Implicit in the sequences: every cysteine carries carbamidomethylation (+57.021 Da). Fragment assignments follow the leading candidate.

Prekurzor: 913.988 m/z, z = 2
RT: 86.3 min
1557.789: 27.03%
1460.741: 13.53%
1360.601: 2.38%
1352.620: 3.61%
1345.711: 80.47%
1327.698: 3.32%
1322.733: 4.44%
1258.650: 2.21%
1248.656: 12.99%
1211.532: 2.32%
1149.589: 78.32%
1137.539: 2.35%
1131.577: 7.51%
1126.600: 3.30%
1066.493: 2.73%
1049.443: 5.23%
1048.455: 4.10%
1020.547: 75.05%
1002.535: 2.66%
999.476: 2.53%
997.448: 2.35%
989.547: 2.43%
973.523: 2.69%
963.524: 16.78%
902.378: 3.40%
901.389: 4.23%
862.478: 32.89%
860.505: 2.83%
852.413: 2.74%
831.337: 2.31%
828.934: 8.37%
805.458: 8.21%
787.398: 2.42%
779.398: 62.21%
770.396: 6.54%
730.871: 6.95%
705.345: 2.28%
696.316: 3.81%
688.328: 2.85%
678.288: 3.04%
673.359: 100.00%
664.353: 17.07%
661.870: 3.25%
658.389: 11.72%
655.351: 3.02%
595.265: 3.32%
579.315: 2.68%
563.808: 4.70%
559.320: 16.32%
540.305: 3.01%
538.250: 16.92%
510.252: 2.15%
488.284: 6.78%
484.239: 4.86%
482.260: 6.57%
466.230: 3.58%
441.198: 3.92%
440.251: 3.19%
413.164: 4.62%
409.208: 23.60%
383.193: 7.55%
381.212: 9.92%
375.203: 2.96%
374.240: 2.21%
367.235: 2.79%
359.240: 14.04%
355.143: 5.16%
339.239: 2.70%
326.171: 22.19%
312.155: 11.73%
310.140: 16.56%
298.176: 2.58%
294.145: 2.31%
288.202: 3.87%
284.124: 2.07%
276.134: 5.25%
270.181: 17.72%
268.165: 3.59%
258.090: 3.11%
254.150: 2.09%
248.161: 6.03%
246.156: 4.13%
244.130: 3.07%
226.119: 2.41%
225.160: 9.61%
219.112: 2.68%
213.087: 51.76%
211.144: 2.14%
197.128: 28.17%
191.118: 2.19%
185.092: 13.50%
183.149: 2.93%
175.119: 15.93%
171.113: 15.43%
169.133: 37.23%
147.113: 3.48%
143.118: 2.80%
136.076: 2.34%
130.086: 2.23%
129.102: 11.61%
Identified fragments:
m/z 175.119: y1
m/z 288.202: y2
m/z 359.240: y3
m/z 488.284: y4
m/z 559.320: y5
m/z 658.389: y6
m/z 805.458: y7
m/z 862.478: y8
m/z 963.524: y9
m/z 1020.547: y10
m/z 1149.589: y11
m/z 1248.656: y12
m/z 1345.711: y13
m/z 673.359: y13(2+)
m/z 1460.741: y14
m/z 730.871: y14(2+)
m/z 1557.789: y15
m/z 779.398: y15(2+)
m/z 828.934: y16(2+)
m/z 171.113: b2
m/z 270.181: b3
m/z 367.235: b4
m/z 482.260: b5
m/z 579.315: b6
m/z 1002.535: y10-H2O
m/z 1131.577: y11-H2O
m/z 1327.698: y13-H2O
m/z 664.353: y13-H2O(2+)
m/z 770.396: y15-H2O(2+)
m/z 143.118: a2
m/z 339.239: a4
m/z 169.133: internal-VP-CO
m/z 185.092: internal-PD-CO
m/z 197.128: internal-VP
m/z 213.087: internal-PD
m/z 254.150: internal-GVP
m/z 310.140: internal-PDP
m/z 312.155: internal-VPD
m/z 326.171: internal-PVE
m/z 375.203: internal-GFVA
m/z 383.193: internal-PVEG
m/z 409.208: internal-VPDP
m/z 441.198: internal-DPVE
m/z 484.239: internal-PVEGT
m/z 538.250: internal-PDPVE
Likeliest peptide: LGVPDPVEGTGFVAEAIR
Chance of being right: 0.99
Modified residues: none
Molecular formula: C82H131N21O26
Theoretical neutral mass: 1825.9574 Da
Backbone bonds with an ion: 16 of 17
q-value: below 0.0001
Source protein: Uroporphyrinogen decarboxylase (hemE, Q1D1F0)
Position in protein: 106-123
Observed mass: 1825.961 Da
Residues the ladder does not order: L1-G2

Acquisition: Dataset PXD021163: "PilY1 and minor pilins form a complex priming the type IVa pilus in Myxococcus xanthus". The sample under study is from Myxococcus xanthus DK 1622. Sample details: strain: DK1622 derivative. Digestion of the proteins employed trypsin. For these measurements the instrument was Q Exactive.